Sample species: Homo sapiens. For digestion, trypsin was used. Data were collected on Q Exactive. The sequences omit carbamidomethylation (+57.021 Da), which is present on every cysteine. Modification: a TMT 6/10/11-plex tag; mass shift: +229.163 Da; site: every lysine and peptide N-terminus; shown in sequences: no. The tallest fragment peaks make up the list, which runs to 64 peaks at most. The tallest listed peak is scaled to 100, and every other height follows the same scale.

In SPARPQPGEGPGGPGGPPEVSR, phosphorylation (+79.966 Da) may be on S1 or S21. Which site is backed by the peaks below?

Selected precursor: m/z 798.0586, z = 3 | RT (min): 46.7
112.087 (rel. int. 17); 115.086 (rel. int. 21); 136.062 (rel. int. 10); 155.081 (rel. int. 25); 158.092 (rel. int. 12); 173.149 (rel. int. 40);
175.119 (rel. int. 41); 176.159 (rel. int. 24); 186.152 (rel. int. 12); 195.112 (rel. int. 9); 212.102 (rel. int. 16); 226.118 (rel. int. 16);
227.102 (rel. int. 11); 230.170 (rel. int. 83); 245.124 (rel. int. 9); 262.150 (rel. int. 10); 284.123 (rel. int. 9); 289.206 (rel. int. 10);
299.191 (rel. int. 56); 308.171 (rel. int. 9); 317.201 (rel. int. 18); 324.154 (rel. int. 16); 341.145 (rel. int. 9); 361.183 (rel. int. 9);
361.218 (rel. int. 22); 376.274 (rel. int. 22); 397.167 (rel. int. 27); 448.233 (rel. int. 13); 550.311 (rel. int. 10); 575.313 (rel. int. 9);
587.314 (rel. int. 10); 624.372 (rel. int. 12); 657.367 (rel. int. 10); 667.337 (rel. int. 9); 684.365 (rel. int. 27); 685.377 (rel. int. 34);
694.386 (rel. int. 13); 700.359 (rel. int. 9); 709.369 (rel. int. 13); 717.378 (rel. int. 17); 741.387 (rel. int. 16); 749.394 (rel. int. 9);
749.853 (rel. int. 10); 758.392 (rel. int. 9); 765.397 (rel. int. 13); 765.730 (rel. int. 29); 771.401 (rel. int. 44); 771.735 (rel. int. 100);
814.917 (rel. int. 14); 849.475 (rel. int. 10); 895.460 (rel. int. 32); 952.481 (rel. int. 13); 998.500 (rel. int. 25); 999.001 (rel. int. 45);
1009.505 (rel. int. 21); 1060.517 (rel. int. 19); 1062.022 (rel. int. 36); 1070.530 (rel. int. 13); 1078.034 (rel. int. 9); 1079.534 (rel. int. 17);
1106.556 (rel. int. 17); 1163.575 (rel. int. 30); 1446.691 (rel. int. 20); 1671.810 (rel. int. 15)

Modified at S1: S[Phospho]PARPQPGEGPGGPGGPPEVSR. Localization to S1 is in line with b1+ at 397.167, y9+ at 895.460 and y13+ at 1163.575; localization to S21 is not.

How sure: 99%
Assignments: tag ion (230.170), y21++ iso1 (999.001), y1+ (175.119), y9+ (895.460), y13+ (1163.575), prec-H3PO4+++ iso1 (765.730), b1+ (397.167), y6+ (684.365), y21++ (998.500), y3+ (361.218), y11+ (1009.505), y16+ (1446.691), y12+ (1106.556), imm R-NH3 (112.087), y7+ (741.387), internal PPE (324.154), internal GPG (212.102), y18+ (1671.810), prec-H3PO4+++ (765.397), y9++ (448.233), y10+ (952.481), y1-NH3+ (158.092), y5+ (587.314), internal PARPQ (550.311), y2+ (262.150), internal PGE (284.123), y6-NH3+ (667.337), b4++ (361.183), b13-H3PO4++ (700.359), internal PGEG (341.145), y2-NH3+ (245.124)